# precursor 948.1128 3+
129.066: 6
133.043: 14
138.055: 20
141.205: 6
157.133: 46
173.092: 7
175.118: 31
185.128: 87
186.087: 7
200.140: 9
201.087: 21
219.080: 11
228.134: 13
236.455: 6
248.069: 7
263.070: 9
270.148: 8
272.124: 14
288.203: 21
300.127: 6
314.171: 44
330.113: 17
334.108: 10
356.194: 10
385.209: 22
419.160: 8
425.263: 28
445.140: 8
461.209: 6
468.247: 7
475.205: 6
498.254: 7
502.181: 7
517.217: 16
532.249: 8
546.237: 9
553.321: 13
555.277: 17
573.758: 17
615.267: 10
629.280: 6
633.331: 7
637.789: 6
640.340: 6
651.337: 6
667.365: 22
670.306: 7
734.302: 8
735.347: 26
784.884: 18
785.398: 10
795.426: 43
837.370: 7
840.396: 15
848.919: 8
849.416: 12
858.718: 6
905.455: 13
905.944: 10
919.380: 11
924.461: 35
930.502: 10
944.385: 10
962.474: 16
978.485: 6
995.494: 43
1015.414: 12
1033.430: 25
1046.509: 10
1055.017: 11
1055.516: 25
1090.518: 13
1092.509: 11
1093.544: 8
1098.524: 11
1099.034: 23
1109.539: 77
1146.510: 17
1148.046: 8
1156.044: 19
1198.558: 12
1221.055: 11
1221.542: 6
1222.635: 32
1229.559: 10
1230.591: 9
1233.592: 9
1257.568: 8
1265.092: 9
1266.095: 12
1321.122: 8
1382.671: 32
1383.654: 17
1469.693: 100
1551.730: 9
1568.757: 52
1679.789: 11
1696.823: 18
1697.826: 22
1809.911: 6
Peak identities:
immonium C(cam) 133.04
a2+ 157.13
int AE-CO 173.09
y1+ 175.12
b2+ 185.13
int GQ 186.09
int NL-CO 200.14
int AE 201.09
int AM[Oxidation] 219.08
int NL 228.13
int SC[Carbamidomethyl] 248.07
int M[Oxidation]D 263.07
int AEA 272.12
y2+ 288.20
b3+ 314.17
int AM[Oxidation]D 334.11
int QNL 356.19
b4+ 385.21
int AEAM[Oxidation] 419.16
y3+ 425.26
b5-CH4SO+ 468.25
y8++ 498.25
b5+ 532.25
y4+ 553.32
y9++ 555.28
y5+ 667.37
b7-CH4SO+ 670.31
b7+ 734.30
y12++ 735.35
y13++ 784.88
y6+ 795.43
y14-NH3++ 840.40
y14++ 848.92
y14++ M+1 849.42
y15++ 905.46
b9+ 919.38
y7+ 924.46
y16++ 962.47
y8-NH3+ 978.49
y8+ 995.49
b10-H2O+ 1015.41
b10+ 1033.43
y18-NH3++ 1046.51
y18++ 1055.02
y18++ M+1 1055.52
y9-NH3+ 1092.51
y19++ 1098.52
y19++ M+1 1099.03
y9+ 1109.54
b11+ 1146.51
y20++ 1156.04
y21-NH3++ 1221.06
y10+ 1222.64
y21++ 1229.56
y22++ 1265.09
y11+ 1382.67
y12+ 1469.69
y13-NH3+ 1551.73
y13+ 1568.76
y14-NH3+ 1679.79
y14+ 1696.82
y14+ M+1 1697.83
y15+ 1809.91
Proposed peptide: LAEAM[Oxidation]DSGQNLQVSC[Carbamidomethyl]LNAEQNQHLR
Chance of being right: 0.99
Molecular formula: C114H188N38O43S2
Error: +1.1 ppm
Explained intensity: 79%
Bonds covered: 22 of 24
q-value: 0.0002
From protein: Hydroxyproline dehydrogenase (PRODH2, Q9UF12)
Residues: 191-215
Organism: Homo sapiens
Neutral mass: 2841.317 Da
Order taken from the database: L1-A2, G8-Q9

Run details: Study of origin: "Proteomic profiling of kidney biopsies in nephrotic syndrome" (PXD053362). Sample: Homo sapiens. Recorded for this sample: material: laser-microdissected kidney biopsy tissue (FFPE); clinical group: idiopathic nephrotic syndrome. Protease: trypsin. The mass spectrometer used was Orbitrap Exploris 480, with HCD as the fragmentation method.